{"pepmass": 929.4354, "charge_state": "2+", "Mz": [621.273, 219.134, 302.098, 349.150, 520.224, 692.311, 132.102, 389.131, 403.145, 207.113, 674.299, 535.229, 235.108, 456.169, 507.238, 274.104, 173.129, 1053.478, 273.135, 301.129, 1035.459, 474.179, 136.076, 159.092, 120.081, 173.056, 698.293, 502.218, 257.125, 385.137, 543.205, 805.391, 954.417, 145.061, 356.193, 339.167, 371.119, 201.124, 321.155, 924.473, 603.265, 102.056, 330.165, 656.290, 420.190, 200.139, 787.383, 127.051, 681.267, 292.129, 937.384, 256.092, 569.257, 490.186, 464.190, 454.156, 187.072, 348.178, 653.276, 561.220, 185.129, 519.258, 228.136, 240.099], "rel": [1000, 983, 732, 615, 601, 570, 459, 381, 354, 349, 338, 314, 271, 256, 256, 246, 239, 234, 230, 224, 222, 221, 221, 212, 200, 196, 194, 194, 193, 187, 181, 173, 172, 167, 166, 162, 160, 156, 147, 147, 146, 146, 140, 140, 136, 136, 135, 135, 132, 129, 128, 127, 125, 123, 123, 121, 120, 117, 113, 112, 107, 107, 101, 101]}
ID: SFNWYQQVIATN(deam)GESL
Match confidence: 0.50
Not ruled out: SFNWYQQVIATN(deam)GESI [0.50]
Matched peaks (best match):
102.06: immonium E
120.08: immonium F
132.10: y1
136.08: immonium Y
145.06: internal N(deam)G-28
159.09: immonium W
173.06: internal N(deam)G
185.13: internal IA
187.07: internal GE
200.14: internal QV-28
201.12: y2-18
207.11: a2
219.13: y2
228.14: internal QV
235.11: b2
256.09: internal TN(deam)G-18
257.13: internal QQ
273.14: internal NW-28
274.10: internal TN(deam)G
292.13: internal YQ
301.13: internal NW
302.10: internal N(deam)GE
321.16: a3
330.17: y3-18
348.18: y3
349.15: b3
356.19: internal QQV
389.13: internal N(deam)GES
403.15: internal TN(deam)GE
420.19: internal YQQ
464.19: internal NWY
502.22: y5-18
507.24: a4
519.26: internal YQQV
520.22: y5
535.23: b4
603.27: y6-18
621.27: y6
674.30: y7-18
681.27: b5-17
692.31: y7
698.29: b5
787.38: y8-18
805.39: y8
937.38: b7-17
954.42: b7
1035.46: b8-18
1053.48: b8

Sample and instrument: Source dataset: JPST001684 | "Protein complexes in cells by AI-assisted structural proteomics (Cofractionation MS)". The sample is from Bacillus subtilis subsp. subtilis str. 168. Recorded for this sample: strain: 168. Cleavage enzyme: trypsin. Measured on Q Exactive.